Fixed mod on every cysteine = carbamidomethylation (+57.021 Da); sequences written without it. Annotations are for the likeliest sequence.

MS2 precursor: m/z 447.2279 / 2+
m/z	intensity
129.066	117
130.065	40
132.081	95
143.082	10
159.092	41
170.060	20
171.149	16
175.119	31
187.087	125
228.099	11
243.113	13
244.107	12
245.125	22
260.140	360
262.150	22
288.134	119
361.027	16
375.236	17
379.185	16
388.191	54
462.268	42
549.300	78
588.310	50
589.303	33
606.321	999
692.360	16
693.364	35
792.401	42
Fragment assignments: 175.119 (y1); 262.150 (y2); 375.236 (y3); 462.268 (y4); 549.300 (y5); 606.321 (y6); 792.401 (y7); 288.134 (b2); 245.125 (y2-NH3); 588.310 (y6-H2O); 388.191 (y7-NH3²⁺); 260.140 (a2); 244.107 (int WG); 159.092 (imm. W)
Proposed peptide: TWGSSISR - near certain, 99%
Mods: none | Monoisotopic mass: 892.4403 Da | Mass error: +1.1 ppm | Protein: Fanconi anemia group M protein (FANCM, Q8IYD8) | Protein's organism: Homo sapiens | Precursor neutral mass: 892.441 Da

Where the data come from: In terms of species, the sample is from Homo sapiens. Peptides were fragmented with HCD.